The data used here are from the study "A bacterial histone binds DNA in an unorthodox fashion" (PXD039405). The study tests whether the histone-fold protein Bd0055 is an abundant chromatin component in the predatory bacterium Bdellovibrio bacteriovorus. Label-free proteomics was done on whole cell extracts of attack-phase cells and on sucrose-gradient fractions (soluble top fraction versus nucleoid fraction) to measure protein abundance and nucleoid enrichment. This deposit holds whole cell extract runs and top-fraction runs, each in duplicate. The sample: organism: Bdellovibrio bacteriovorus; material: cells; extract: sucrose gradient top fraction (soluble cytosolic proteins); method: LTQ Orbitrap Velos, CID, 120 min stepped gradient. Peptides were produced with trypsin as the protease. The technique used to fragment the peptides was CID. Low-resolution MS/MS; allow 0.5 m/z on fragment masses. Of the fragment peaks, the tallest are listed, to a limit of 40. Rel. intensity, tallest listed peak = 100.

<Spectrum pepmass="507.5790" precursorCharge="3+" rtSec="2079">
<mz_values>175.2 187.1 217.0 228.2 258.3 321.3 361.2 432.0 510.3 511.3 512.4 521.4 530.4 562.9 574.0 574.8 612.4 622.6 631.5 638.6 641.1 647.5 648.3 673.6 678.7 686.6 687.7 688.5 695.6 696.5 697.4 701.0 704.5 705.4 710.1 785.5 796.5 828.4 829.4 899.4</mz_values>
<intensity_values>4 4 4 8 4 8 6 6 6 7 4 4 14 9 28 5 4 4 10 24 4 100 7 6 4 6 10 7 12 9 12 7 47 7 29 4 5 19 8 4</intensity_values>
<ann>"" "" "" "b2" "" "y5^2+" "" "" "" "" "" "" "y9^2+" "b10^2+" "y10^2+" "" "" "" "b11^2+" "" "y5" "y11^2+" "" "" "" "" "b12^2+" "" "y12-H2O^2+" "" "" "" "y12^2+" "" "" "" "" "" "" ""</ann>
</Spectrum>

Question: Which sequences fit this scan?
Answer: LNFSHGSHEDHLK (0.99)